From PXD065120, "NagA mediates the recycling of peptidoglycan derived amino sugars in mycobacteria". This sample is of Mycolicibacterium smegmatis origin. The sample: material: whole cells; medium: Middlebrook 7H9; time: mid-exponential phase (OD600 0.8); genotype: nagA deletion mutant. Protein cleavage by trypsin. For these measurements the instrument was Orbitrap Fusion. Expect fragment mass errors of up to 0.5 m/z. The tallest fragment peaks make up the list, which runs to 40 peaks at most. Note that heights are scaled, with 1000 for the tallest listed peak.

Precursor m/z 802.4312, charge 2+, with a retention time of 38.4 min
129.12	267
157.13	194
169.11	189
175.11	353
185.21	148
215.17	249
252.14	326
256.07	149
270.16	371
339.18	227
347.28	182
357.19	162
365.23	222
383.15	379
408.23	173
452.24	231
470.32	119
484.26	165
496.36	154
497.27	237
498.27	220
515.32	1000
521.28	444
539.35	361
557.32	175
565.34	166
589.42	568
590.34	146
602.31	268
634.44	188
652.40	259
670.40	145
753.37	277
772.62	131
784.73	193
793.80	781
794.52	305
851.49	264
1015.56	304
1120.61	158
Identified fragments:
- 129.12: a1
- 157.13: y1-18
- 175.11: y1
- 270.16: y2-18
- 339.18: b3-17
- 484.26: b4
- 589.42: y5
- 590.34: y5 isotope
- 753.37: b7
- 793.80: p-18^2+
- 851.49: y7
- 1015.56: b9
- 1120.61: y10
Call: RQAKPGDFDLSTLR, probability 0.90
Mods: none
Formula: C69H114N22O22
Theoretical neutral mass: 1602.8478 Da
Error: +0.0 ppm
Matched intensity: 38%
Backbone bonds with an ion: 4 of 13
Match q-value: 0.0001
Order not fixed by the main ion series: R1-K4, P5-D7, F8-D9, L10-L13